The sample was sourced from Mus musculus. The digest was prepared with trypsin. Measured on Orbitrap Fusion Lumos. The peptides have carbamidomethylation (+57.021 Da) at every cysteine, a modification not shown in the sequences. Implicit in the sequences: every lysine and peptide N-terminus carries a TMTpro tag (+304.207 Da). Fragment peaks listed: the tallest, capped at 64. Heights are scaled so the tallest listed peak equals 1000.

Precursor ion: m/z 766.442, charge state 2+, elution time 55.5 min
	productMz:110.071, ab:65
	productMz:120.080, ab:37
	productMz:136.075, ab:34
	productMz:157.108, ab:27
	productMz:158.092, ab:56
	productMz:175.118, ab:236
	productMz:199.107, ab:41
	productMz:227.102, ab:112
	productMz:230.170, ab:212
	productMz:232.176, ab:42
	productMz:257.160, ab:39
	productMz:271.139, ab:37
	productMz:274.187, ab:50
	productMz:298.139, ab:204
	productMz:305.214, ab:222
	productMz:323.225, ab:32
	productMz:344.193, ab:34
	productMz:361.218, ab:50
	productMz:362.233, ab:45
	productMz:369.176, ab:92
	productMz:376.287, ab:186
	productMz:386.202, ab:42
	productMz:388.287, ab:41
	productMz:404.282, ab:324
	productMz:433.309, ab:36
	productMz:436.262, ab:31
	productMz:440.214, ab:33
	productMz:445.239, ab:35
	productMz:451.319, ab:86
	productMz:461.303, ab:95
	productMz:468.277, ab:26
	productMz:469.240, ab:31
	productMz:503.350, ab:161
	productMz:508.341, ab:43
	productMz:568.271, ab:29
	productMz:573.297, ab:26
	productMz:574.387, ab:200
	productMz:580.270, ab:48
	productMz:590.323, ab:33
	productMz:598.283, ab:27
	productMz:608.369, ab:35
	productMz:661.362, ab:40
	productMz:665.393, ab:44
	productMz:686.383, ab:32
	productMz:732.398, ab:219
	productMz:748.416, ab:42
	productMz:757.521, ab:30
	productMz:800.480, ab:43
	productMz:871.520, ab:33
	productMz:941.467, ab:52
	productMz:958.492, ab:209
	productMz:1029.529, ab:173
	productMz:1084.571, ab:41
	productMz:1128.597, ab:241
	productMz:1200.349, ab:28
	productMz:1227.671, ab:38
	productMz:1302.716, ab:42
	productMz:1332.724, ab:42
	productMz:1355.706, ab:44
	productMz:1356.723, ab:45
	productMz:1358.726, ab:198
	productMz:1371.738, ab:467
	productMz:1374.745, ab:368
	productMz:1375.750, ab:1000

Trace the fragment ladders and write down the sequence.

Converting the precursor at m/z 766.442 (2+) to neutral mass gives 1530.869 Da.

Beginning at water plus a proton (19.018), read the y ions from the C-terminus:
y1 175.118: +156.100 = R
y2 274.187: +99.069 = V
y3 361.218: +87.031 = S
y5 590.323: +229.105 = tentatively Q + T, order unknown
y6 661.362: +71.039 = A
y7 732.398: +71.036 = A
y9 958.492: +226.094 = tentatively E + P, order unknown
y10 1029.529: +71.037 = A
y11 1128.597: +99.068 = V
Remainder from the last y ion to MH+: 403.28 = V with the terminal +304.21

b ladder, starting at 1.007 for a proton, read from the N-terminus:
b1 404.282: +403.275 = V with the terminal +304.21
b2 503.350: +99.068 = V
b3 574.387: +71.037 = A
b5 800.480: +226.093 = tentatively E + P, order unknown
b6 871.520: +71.040 = A

Together the steps give VVA(226.093 Da)AA(229.105 Da)SVR, with each open stretch written as its mass.

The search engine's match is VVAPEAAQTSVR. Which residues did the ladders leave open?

226.093 = PE (calculated 226.095)
229.105 = QT (calculated 229.106)
Total: 1530.869 Da calculated, 1530.869 Da from the precursor.

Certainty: confident
Peak assignments: 157.108 = y1-18 | 158.092 = y1-17 | 175.118 = y1 | 257.160 = y2-17 | 271.139 = AAQ internal | 274.187 = y2 | 298.139 = APE internal | 305.214 = tag ion | 344.193 = y3-17 | 361.218 = y3 | 369.176 = APEA internal | 376.287 = a1 | 404.282 = b1 | 445.239 = y4-17 | 503.350 = b2 | 573.297 = y5-17 | 574.387 = b3 | 590.323 = y5 | 598.283 = PEAAQT internal | 661.362 = y6 | 732.398 = y7 | 800.480 = b5 | 871.520 = b6 | 941.467 = y9-17 | 958.492 = y9 | 1029.529 = y10 | 1128.597 = y11